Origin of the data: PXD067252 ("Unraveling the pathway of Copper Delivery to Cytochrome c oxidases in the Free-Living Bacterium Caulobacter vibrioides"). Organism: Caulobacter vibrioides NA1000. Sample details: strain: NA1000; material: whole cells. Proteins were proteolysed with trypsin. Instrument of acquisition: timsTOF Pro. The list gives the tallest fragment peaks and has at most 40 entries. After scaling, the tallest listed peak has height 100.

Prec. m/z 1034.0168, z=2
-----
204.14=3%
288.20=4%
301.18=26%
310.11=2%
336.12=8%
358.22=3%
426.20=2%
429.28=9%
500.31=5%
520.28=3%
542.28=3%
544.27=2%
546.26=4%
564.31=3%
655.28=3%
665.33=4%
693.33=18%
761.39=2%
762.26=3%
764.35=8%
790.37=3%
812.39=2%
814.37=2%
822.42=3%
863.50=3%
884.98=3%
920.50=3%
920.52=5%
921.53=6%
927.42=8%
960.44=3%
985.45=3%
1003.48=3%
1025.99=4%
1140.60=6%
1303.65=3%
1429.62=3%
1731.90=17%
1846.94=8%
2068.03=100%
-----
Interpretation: GYDPLFAYGYGLSYAKPGK - 0.99
Mods: none; Molecular formula: C100H139N21O27; Backbone bonds with an ion: 12 of 18; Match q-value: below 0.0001; Observed mass: 2066.019 Da; Order not shown by the fragments: G1-Y2, P4-L5, G9-Y10, L12-Y14, G18-K19
Marked peaks:
204.14 → y2
301.18 → y3
336.12 → b3
429.28 → y4
500.31 → y5
546.26 → b5
665.33 → a6
693.33 → b6
761.39 → y14^2
764.35 → b7
863.50 → y8
920.52 → y9
921.53 → y9+i
927.42 → b8
1140.60 → y11
1303.65 → y12
1731.90 → y16
1846.94 → y17